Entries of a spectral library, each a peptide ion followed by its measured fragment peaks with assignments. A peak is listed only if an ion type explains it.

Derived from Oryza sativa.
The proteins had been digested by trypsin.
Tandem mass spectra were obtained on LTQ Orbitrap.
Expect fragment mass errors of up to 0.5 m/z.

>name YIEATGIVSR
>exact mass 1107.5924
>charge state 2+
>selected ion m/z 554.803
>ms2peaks
> 848.46;1 (b8 M+1)
> 847.28;11 (b8)
> 833.44;1 (y8 M+1)
> 832.37;100 (y8)
> 829.21;2 (b8-H2O)
> 814.39;7 (y8-H2O)
> 748.25;11 (b7)
> 730.14;2 (b7-H2O)
> 703.37;22 (y7)
> 635.20;3 (b6)
> 632.31;20 (y6)
> 578.06;9 (b5)
> 545.70;24 (parent-H2O^2)
> 531.41;28 (y5)
> 477.08;7 (b4)
> 474.39;4 (y4)
> 407.65;2 (y8-H2O^2)
> 406.17;6 (b3)
> 361.22;13 (y3)
> 276.96;20 (b2)
> 262.13;6 (y2)
> 249.14;21 (a2)
Confidence in the match: 99%

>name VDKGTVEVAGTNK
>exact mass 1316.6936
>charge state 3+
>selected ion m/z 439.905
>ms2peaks
> 729.27;49 (b7)
> 718.34;5 (y7)
> 609.90;6 (y12^2)
> 600.29;10 (b6)
> 589.22;15 (y6)
> 552.46;9 (y11^2)
> 490.04;49 (y5)
> 450.16;8 (b9^2)
> 419.31;100 (y4)
> 414.74;52 (b8^2)
> 405.66;17 (b8-H2O^2)
> 383.15;7 (b4-NH3)
> 365.01;14 (b7^2)
> 362.19;7 (y3)
> 295.29;23 (y6^2)
> 245.69;10 (y5^2)
Confidence in the match: 99%

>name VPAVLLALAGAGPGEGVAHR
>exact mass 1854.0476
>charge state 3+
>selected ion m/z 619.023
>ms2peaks
> 878.87;21 (y19^2)
> 848.53;35 (b9)
> 830.00;100 (y18^2)
> 822.59;20 (y8)
> 794.57;32 (y17^2)
> 745.26;23 (y16^2)
> 688.55;26 (y15^2)
> 664.46;13 (b7)
> 632.14;12 (y14^2)
> 596.30;85 (y13^2)
> 539.52;74 (y5)
> 504.31;58 (y11^2)
> 411.83;14 (y8^2)
Confidence in the match: 99%

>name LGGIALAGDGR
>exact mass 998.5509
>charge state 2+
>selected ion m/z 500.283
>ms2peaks
> 829.50;13 (y9)
> 768.39;13 (b9)
> 755.37;14 (y8-NH3)
> 659.45;100 (y7)
> 642.32;26 (y7-NH3)
> 596.24;42 (b7)
> 588.34;60 (y6)
> 525.29;35 (b6)
> 491.49;24 (parent-H2O^2)
> 475.30;85 (y5)
> 415.29;16 (y9^2)
> 412.21;25 (b5)
> 404.30;68 (y4)
> 341.20;46 (b4)
> 313.25;28 (a4)
> 232.25;16 (y2)
Confidence in the match: 99%